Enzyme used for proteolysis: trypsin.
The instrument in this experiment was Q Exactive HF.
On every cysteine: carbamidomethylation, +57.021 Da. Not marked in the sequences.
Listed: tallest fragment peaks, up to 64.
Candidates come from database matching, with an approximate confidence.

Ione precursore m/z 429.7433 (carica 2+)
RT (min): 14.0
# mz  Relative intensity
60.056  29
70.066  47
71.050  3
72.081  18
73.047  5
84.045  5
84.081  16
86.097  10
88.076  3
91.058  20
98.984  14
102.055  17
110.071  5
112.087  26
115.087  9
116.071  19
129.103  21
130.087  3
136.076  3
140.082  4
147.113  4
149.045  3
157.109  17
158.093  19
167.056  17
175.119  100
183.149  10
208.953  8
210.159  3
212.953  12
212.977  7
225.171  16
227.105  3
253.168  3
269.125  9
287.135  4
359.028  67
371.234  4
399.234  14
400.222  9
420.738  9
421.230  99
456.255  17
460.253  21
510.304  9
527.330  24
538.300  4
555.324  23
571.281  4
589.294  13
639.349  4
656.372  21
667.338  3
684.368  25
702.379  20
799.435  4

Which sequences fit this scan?
RLEGVER - confident, 99%

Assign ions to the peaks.
72.08 is immonium V, 84.05 is immonium E-18, 86.10 is immonium L/I, 102.06 is immonium E, 112.09 is immonium R-17, 157.11 is y1-18, 158.09 is y1-17, 175.12 is y1, 253.17 is b2-17, 287.14 is y2-17, 399.23 is b3, 420.74 is precursor-18^2, 421.23 is precursor-17^2, 456.26 is b4, 460.25 is y4, 527.33 is a5, 538.30 is b5-17, 555.32 is b5, 571.28 is y5-18, 589.29 is y5, 656.37 is a6, 667.34 is b6-17, 684.37 is b6, 702.38 is y6

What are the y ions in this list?
y1, y4, y5 and y6.

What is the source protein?
C-type lectin domain-containing protein (DPMN_100969, A0A9D4R7X0), residues 318 to 324.